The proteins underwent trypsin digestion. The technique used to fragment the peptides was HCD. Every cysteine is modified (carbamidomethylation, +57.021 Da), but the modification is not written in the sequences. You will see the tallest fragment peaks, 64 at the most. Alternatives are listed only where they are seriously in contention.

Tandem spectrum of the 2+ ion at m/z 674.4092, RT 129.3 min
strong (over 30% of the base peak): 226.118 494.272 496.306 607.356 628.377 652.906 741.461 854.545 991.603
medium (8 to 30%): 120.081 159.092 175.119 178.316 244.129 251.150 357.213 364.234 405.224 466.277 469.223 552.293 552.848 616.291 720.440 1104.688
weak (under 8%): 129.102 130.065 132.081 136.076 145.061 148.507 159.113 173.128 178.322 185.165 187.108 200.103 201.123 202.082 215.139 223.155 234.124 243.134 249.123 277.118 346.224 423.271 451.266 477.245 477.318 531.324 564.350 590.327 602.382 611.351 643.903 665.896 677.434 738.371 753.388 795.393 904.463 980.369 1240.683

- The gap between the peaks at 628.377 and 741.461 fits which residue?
  Difference 113.084, in line with leucine or isoleucine (L/I) (residue mass 113.084).

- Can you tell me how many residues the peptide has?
  12 residues long.

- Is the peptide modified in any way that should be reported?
  Yes, the peptide bears carbamylation on the N-terminus.

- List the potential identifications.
    [+43.0058]-TVLHLIPSGVLR	strong

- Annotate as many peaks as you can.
  b1	145.061
y1	175.119
internal LH-CO	223.155
b2-H2O	226.118
b2	244.129
internal LH	251.150
b3	357.213
internal LHL	364.234
a4	466.277
internal LHLI	477.318
b4	494.272
y9++	496.306
y5	531.324
y10++	552.848
y11++	602.382
b5	607.356
y6-NH3	611.351
y6	628.377
prec-NH3++	665.896
b6	720.440
y7	741.461
y8	854.545
y9	991.603
y10	1104.688